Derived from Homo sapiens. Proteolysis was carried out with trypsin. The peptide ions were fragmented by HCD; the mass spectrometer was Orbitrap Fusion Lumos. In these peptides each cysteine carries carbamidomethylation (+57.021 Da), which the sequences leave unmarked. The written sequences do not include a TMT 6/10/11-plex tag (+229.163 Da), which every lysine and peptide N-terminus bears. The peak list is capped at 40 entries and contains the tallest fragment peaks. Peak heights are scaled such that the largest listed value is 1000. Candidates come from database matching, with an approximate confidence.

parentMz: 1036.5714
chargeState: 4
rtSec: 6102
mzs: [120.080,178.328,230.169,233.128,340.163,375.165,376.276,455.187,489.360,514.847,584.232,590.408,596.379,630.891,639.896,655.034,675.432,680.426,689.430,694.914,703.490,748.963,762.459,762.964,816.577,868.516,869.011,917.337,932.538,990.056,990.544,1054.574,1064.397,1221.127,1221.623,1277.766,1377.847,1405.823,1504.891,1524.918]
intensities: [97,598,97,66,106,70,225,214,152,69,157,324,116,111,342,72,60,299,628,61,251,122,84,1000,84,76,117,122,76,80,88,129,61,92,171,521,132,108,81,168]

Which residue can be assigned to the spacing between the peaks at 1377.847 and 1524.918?
Here the gap is 147.071, a match for phenylalanine (F) with its residue mass of 147.068.

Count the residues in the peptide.
It contains 30 residues.

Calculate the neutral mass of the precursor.
With 1.00728 as the proton mass, (m/z − 1.00728) × 4 = 4142.256 Da.

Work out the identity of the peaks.
| m/z | ion |
|---|---|
| 120.080 | immonium F |
| 230.169 | intact tag |
| 340.163 | internal-PNQ |
| 375.165 | internal-PYN |
| 376.276 | y1 |
| 455.187 | internal-PNQD |
| 489.360 | y2 |
| 514.847 | b5^2 |
| 584.232 | internal-PNQDE |
| 590.408 | y3 |
| 596.379 | b6^2 |
| 630.891 | b7-H2O^2 |
| 639.896 | b7^2 |
| 680.426 | b8-H2O^2 |
| 689.430 | b8^2 |
| 703.490 | y4 |
| 762.964 | b9^2 |
| 816.577 | y5 |
| 868.516 | b11^2 |
| 869.011 | b11^2 isotope |
| 932.538 | b12^2 |
| 990.056 | b13^2 |
| 1054.574 | b14^2 |
| 1221.127 | b17^2 |
| 1221.623 | b17^2 isotope |
| 1277.766 | y9 |
| 1377.847 | b8 |
| 1405.823 | y10 |
| 1504.891 | y11 |
| 1524.918 | b9 |

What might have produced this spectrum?
KLVQTYSVFPNQDEMSDVVVQPYNSLLTLK (secure)

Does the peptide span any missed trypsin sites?
Number missed: 1, directly after K1.

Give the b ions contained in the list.
b5, b6, b7, b8, b9, b11, b12, b13, b14 and b17.

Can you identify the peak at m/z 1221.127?
The ion b17^2 gives the peak at m/z 1221.127; it corresponds to the first 17 residues (KLVQTYSVFPNQDEMSD), charge 2+.

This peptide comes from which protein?
Tubulin gamma-1 chain (TUBG1, P23258), residues 164 to 193.